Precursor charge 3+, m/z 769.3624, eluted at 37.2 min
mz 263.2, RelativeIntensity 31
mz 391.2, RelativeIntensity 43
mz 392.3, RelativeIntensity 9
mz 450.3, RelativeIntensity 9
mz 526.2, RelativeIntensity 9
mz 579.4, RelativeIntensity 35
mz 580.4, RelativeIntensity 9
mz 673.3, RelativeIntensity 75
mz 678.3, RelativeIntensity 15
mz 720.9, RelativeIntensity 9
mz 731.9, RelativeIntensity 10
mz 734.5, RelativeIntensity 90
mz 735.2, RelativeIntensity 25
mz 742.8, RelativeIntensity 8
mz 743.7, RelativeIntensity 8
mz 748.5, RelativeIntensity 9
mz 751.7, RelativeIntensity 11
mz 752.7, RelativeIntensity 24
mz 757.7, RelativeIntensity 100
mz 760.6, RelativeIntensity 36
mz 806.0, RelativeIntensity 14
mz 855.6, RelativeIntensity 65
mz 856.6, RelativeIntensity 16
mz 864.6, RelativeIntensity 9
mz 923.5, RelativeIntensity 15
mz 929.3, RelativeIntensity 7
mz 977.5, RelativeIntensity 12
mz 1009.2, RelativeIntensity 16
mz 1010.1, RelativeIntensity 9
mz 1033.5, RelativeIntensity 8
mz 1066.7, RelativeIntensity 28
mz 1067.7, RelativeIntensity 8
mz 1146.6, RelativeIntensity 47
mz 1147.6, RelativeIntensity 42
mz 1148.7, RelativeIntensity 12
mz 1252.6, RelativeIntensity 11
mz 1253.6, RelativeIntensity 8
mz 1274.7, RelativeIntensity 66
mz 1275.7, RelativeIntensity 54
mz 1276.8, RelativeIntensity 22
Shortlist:
- GQGLGLN(deam)DYLGYMGSTVEQFR [0.70]
- GQ(deam)GLGLNDYLGYMGSTVEQFR [0.10]
Precursor neutral mass: 2305.065 Da
Peak annotations for the first candidate: {"450.3": "y3", "526.2": "b6", "579.4": "y4", "580.4": "y4 M+1", "678.3": "y5", "720.9": "b14 2+", "806.0": "b16-H2O 2+", "855.6": "b17-H2O 2+", "864.6": "b17 2+", "923.5": "y8", "929.3": "b18 2+", "1066.7": "b20 2+", "1252.6": "b12", "1253.6": "b12 M+1", "1274.7": "y11", "1275.7": "y11 M+1"}

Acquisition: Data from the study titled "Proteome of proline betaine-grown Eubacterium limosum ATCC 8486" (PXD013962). The sample was prepared from Eubacterium limosum. Sample details: strain: ATCC 8486; material: cells; medium: defined medium with 50 mM proline betaine; treatment: growth substrate proline betaine. The protease here was trypsin. The experiment used Orbitrap Fusion as its mass spectrometer. Fragment tolerance: 0.5 m/z.